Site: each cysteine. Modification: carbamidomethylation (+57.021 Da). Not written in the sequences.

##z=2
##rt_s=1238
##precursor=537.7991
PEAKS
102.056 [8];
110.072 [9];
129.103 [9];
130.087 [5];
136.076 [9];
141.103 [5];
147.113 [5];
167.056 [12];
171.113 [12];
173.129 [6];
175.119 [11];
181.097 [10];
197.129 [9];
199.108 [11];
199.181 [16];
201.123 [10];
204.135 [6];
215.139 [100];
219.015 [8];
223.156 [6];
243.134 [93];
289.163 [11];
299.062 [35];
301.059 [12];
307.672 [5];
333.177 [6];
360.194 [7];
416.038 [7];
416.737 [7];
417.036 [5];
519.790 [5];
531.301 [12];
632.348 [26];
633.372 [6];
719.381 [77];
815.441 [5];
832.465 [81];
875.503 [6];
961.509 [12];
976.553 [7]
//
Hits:
1. LELSTK[GG]NR - 0.99
Modified residues: a diglycine remnant of ubiquitin on K6; Elemental formula: C44H79N15O16; Theoretical neutral mass: 1073.5829 Da; Error: +0.7 ppm; Share of listed intensity explained: 68%; Cleavages seen: 7 of 7; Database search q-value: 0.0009; Protein's organism: Homo sapiens
Fragment matches: y1 = 175.12, y2 = 289.16, y3 = 531.30, y4 = 632.35, y5 = 719.38, y5²⁺ = 360.19, y6 = 832.47, y6²⁺ = 416.74, y7 = 961.51, b2 = 243.13, y4-H2O²⁺ = 307.67, y6-NH3 = 815.44, a2 = 215.14, internal LS-CO = 173.13, internal LS = 201.12, imm(E) = 102.06

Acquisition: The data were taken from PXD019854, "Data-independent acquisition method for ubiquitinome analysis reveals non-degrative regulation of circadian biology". This one is from Homo sapiens. Proteolytic enzyme: trypsin. Recorded with HCD fragmentation (instrument: Q Exactive).